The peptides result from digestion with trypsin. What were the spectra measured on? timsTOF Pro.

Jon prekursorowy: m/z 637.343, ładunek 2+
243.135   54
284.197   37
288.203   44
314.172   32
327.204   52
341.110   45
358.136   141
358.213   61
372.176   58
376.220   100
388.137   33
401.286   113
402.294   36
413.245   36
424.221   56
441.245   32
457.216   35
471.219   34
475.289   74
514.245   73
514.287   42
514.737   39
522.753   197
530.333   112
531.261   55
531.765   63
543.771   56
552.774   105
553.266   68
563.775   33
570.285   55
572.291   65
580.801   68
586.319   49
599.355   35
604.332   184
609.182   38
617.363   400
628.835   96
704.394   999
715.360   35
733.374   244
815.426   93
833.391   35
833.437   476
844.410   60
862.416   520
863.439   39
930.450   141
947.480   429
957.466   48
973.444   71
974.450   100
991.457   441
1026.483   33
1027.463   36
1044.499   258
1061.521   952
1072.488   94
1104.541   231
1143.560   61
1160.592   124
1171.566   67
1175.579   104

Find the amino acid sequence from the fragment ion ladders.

The neutral mass calculated from the precursor m/z 637.343 and charge 2+ is 1272.671 Da.

y ions in order from the C-terminus, measured from water plus a proton (19.018):
y2 288.203: +269.185 = tentatively L/I + R, order unknown
y3 401.286: +113.083 = L/I
y4 530.333: +129.047 = E
y5 617.363: +87.030 = S
y6 704.394: +87.031 = S
y7 833.437: +129.043 = E
y8 947.480: +114.043 = N
y9 1061.521: +114.041 = N
y10 1160.592: +99.071 = V
Spacing between the final y ion and MH+: 113.09 = L/I

Reading from the N-terminal end, the b series starts at a proton (1.007):
b? 327.204: +326.197 = an open gap
b? 441.245: +114.041 = N
b? 570.285: +129.040 = E

These steps get as far as LVNNESSEL{269.185}, leaving the gaps open. Read L as L or I.

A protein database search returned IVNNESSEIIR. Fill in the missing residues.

The gap of 269.185 is IR, calculated 269.185.
Whole peptide: calculated 1272.667 Da, measured 1272.671.

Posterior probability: 99%
Explained peaks: 704.394 -> y6, 1061.521 -> y9, 833.437 -> y7, 947.480 -> y8, 617.363 -> y5, 1044.499 -> y9-NH3, 522.753 -> y9-NH3^2, 930.450 -> y8-NH3, 358.136 -> internal NNE, 1160.592 -> y10, 401.286 -> y3, 530.333 -> y4, 628.835 -> parent-NH3^2, 815.426 -> y7-H2O, 580.801 -> y10^2, 553.266 -> b5-NH3, 572.291 -> y10-NH3^2, 531.765 -> y9^2 isotope, 1143.560 -> y10-NH3, 424.221 -> b4-NH3, 570.285 -> b5, 531.261 -> y9^2, 243.135 -> internal EI, 327.204 -> b3, 288.203 -> y2, 599.355 -> y5-H2O, 441.245 -> b4